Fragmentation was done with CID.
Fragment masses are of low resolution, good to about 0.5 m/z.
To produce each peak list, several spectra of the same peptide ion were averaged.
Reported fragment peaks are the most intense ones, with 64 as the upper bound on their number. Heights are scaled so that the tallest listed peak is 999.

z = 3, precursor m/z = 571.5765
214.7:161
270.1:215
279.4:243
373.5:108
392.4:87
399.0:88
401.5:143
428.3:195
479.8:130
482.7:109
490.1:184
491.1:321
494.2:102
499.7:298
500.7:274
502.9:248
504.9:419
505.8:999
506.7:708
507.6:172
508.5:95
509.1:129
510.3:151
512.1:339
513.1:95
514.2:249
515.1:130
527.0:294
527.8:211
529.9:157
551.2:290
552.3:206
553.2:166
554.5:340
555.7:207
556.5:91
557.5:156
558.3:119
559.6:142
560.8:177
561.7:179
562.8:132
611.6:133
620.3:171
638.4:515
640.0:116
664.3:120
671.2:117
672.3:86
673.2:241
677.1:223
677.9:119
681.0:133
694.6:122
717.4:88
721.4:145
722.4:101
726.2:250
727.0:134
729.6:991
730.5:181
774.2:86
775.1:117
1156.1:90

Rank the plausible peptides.
(+28.03)-EIS(+79.97)DDEDEDEPK(+28.03)K(+28.03) (0.98)

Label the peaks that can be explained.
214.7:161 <?>
270.1:215 <?>
279.4:243 <y4(2+)>
373.5:108 <?>
392.4:87 <?>
399.0:88 <?>
401.5:143 <y6(2+)>
428.3:195 <y3>
479.8:130 <?>
482.7:109 <?>
490.1:184 <?>
491.1:321 <?>
494.2:102 <?>
499.7:298 <?>
500.7:274 <?>
502.9:248 <?>
504.9:419 <?>
505.8:999 <?>
506.7:708 <?>
507.6:172 <?>
508.5:95 <?>
509.1:129 <?>
510.3:151 <?>
512.1:339 <b8-H2O(2+)>
513.1:95 <?>
514.2:249 <?>
515.1:130 <?>
527.0:294 <?>
527.8:211 <?>
529.9:157 <b9-H3PO4(2+)>
551.2:290 <?>
552.3:206 <?>
553.2:166 <?>
554.5:340 <?>
555.7:207 <?>
556.5:91 <?>
557.5:156 <y4>
558.3:119 <?>
559.6:142 <?>
560.8:177 <?>
561.7:179 <?>
562.8:132 <?>
611.6:133 <?>
620.3:171 <?>
638.4:515 <y10(2+)>
640.0:116 <?>
664.3:120 <?>
671.2:117 <?>
672.3:86 <?>
673.2:241 <?>
677.1:223 <?>
677.9:119 <?>
681.0:133 <?>
694.6:122 <?>
717.4:88 <?>
721.4:145 <?>
722.4:101 <?>
726.2:250 <?>
727.0:134 <?>
729.6:991 <y12-H3PO4(2+)>
730.5:181 <?>
774.2:86 <?>
775.1:117 <?>
1156.1:90 <?>